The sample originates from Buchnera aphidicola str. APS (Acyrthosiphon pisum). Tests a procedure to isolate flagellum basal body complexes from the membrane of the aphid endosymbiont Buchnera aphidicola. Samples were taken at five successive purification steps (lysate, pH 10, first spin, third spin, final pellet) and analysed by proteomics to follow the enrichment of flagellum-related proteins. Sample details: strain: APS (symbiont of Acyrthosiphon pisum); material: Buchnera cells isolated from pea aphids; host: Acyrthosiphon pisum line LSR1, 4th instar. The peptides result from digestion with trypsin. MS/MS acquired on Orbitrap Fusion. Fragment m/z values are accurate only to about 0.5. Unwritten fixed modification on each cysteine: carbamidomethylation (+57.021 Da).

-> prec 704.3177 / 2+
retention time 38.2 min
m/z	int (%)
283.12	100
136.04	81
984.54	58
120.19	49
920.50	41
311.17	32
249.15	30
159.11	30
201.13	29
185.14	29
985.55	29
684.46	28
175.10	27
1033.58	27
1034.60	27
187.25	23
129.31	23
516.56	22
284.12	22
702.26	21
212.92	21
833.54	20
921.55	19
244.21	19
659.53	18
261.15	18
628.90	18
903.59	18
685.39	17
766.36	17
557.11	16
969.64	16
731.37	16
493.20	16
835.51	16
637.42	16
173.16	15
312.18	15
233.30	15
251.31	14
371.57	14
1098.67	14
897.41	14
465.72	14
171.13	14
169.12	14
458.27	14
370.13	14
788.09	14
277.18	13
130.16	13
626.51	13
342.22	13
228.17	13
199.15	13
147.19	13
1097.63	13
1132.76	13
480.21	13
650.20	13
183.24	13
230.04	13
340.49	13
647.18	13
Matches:
1. FYLSMEDSLM(+15.99)R [0.98]
PTMs: oxidation on M10; Chemical formula: C61H94N14O20S2; Theoretical neutral mass: 1406.6210 Da; Precursor mass error: -0.1 ppm; Intensity explained: 29%; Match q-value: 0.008
What each peak is: 175.10 is y1, 637.42 is y5, 766.36 is y6, 897.41 is y7, 984.54 is y8, 1097.63 is y9, 311.17 is b2, 493.20 is b4-H2O, 283.12 is a2, 136.04 is Y immonium, 985.55 is y8+i